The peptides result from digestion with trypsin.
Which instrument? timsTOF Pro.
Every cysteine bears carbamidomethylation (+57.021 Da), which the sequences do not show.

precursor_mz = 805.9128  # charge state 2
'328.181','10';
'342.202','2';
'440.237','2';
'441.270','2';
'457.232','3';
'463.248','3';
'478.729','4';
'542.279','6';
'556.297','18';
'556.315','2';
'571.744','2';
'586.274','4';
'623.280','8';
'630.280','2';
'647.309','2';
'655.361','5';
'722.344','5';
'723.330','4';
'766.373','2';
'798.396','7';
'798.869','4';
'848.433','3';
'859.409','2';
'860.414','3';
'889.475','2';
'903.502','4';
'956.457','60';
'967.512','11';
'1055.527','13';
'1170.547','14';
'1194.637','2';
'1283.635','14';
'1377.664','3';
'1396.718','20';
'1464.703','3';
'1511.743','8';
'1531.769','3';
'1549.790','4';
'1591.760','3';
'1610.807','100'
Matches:
1. VDLIDVPHVCSAASK (0.99)
Modified residues: only the fixed ones; Elemental formula: C69H115N19O23S; Calculated monoisotopic mass: 1609.8134 Da; Precursor mass error: -1.5 ppm; Matched intensity: 80%; Bond coverage: 12 of 14; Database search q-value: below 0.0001; Protein match: Complement C3-like (LOC116042833, A0A8C9X3F2); Protein positions: 863-877
Ion assignments:
'328.181','10' = b3;
'342.202','2' = internal DLI;
'440.237','2' = unknown;
'441.270','2' = b4;
'457.232','3' = unknown;
'463.248','3' = y5;
'478.729','4' = y9(2+);
'542.279','6' = unknown;
'556.297','18' = b5;
'556.315','2' = unknown;
'571.744','2' = unknown;
'586.274','4' = unknown;
'623.280','8' = y6;
'630.280','2' = unknown;
'647.309','2' = unknown;
'655.361','5' = b6;
'722.344','5' = y7;
'723.330','4' = unknown;
'766.373','2' = unknown;
'798.396','7' = unknown;
'798.869','4' = unknown;
'848.433','3' = unknown;
'859.409','2' = y8;
'860.414','3' = unknown;
'889.475','2' = b8;
'903.502','4' = unknown;
'956.457','60' = y9;
'967.512','11' = unknown;
'1055.527','13' = y10;
'1170.547','14' = y11;
'1194.637','2' = unknown;
'1283.635','14' = y12;
'1377.664','3' = b13;
'1396.718','20' = y13;
'1464.703','3' = b14;
'1511.743','8' = y14;
'1531.769','3' = unknown;
'1549.790','4' = unknown;
'1591.760','3' = unknown;
'1610.807','100' = precursor